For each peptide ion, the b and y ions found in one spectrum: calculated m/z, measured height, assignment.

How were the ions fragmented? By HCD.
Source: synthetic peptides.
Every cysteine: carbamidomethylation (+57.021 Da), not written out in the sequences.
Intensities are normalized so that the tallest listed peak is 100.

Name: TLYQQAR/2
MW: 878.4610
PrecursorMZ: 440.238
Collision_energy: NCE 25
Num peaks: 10
175.119 2 y1
215.139 29 b2
246.156 3 y2
333.172 22 y5 2+
374.215 12 y3
378.202 2 b3
389.714 4 y6 2+
502.273 24 y4
665.337 100 y5
778.421 3 y6

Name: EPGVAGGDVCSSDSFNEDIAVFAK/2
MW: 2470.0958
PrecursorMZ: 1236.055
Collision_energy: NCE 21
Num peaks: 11
218.150 17 y2
365.218 100 y3
464.287 17 y4
535.324 50 y5
1009.444 33 y19 2+
1044.963 50 y20 2+
1123.008 33 y22 2+
1240.621 33 y11
1442.680 17 y13
1529.712 33 y14
1689.742 50 y15

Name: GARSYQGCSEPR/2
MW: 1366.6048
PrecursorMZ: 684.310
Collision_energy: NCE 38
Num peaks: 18
129.066 5 b2
175.119 20 y1
272.172 100 y2
285.167 6 b3
372.199 2 b4
488.246 3 y4
535.262 1 b5
648.277 1 y5
663.321 6 b6
705.298 16 y6
720.342 4 b7
833.357 12 y7
880.373 4 b8
967.405 6 b9
996.420 10 y8
1083.452 15 y9
1096.448 38 b10
1193.500 3 b11

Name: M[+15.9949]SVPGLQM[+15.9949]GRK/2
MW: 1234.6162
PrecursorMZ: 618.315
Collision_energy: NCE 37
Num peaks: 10
147.113 8 y1
235.075 82 b2
334.143 82 b3
360.235 4 y3
403.221 2 y7 2+
451.747 61 y8 2+
635.329 8 y5
805.435 14 y7
902.488 100 y8
1001.556 4 y9

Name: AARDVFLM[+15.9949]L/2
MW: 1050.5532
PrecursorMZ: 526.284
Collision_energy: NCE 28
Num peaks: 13
132.102 8 y1
279.137 49 y2
299.183 2 b3
330.677 4 b6 2+
387.219 16 b7 2+
392.221 9 y3
414.210 3 b4
460.737 12 b8 2+
513.278 13 b5
539.290 2 y4
660.346 52 b6
773.430 100 b7
920.466 19 b8

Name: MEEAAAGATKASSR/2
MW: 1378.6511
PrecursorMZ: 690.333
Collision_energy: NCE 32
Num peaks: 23
175.119 4 y1
261.090 50 b2
349.183 6 y3
389.214 6 y8 2+
390.133 42 b3
420.220 12 y4
424.733 10 y9 2+
460.251 21 y10 2+
461.170 23 b4
495.770 21 y11 2+
532.207 15 b5
548.315 8 y5
560.291 40 y12 2+
603.244 6 b6
624.813 15 y13 2+
649.363 21 y6
720.400 17 y7
777.421 98 y8
848.458 100 y9
919.496 60 y10
990.533 40 y11
1119.575 33 y12
1248.618 6 y13

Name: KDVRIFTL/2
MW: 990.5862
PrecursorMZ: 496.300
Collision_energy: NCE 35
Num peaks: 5
244.129 30 b2
343.198 26 b3
649.403 100 y5
748.472 76 y6
863.499 1 y7

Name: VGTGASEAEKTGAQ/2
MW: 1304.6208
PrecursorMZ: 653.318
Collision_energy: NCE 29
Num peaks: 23
147.076 55 y1
157.097 12 b2
218.114 11 y2
258.145 15 b3
275.135 5 y3
315.166 5 b4
376.183 12 y4
386.203 14 b5
504.278 27 y5
575.273 16 y12 2+
580.283 3 b13 2+
603.784 7 y13 2+
633.320 30 y6
673.315 6 b8
704.357 56 y7
802.358 7 b9
833.400 39 y8
920.432 100 y9
991.469 21 y10
1048.491 34 y11
1088.522 8 b12
1159.559 19 b13
1206.560 8 y13

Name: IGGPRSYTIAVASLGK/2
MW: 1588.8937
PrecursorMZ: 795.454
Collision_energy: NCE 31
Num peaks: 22
147.113 53 y1
171.113 10 b2
204.134 100 y2
228.134 8 b3
317.218 42 y3
404.250 44 y4
473.261 11 b9 2+
475.287 44 y5
508.780 67 b10 2+
558.314 55 b11 2+
574.356 16 y6
593.833 24 b12 2+
637.349 19 b13 2+
645.393 12 y7
832.431 22 b8
945.515 27 b9
1016.552 64 b10
1115.621 48 b11
1186.658 45 b12
1273.690 36 b13
1386.774 39 b14
1443.795 20 b15

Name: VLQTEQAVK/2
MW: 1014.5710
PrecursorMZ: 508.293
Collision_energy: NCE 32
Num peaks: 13
147.113 25 y1
213.160 57 b2
246.181 12 y2
317.218 18 y3
341.218 10 b3
402.217 10 y7 2+
445.277 18 y4
458.759 9 y8 2+
574.320 18 y5
675.367 87 y6
770.404 2 b7
803.426 100 y7
916.510 19 y8

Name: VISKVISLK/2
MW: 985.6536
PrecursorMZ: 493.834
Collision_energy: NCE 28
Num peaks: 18
147.113 16 y1
213.160 24 b2
260.197 4 y2
300.192 3 b3
344.242 1 y6 2+
347.229 6 y3
387.758 23 y7 2+
428.287 3 b4
444.300 24 y8 2+
460.313 8 y4
527.355 2 b5
559.381 13 y5
640.439 2 b6
687.476 8 y6
727.471 4 b7
774.508 100 y7
840.555 3 b8
887.592 7 y8

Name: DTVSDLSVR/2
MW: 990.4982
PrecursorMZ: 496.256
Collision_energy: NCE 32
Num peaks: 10
175.119 13 y1
217.082 22 b2
274.187 2 y2
316.150 3 b3
361.219 9 y3
403.182 2 b4
474.303 34 y4
589.330 21 y5
676.362 100 y6
775.431 44 y7

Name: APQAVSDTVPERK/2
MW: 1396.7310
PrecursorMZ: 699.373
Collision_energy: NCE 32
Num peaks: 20
169.097 10 b2
297.156 34 b3
303.214 7 y2
368.193 45 b4
467.261 25 b5
529.309 54 y4
551.299 2 y10 2+
554.293 2 b6
615.328 7 y11 2+
626.320 2 b12 2+
628.378 8 y5
663.854 53 y12 2+
669.320 8 b7
729.425 36 y6
844.452 21 y7
869.436 5 b9
931.484 100 y8
1030.553 48 y9
1101.590 48 y10
1229.648 21 y11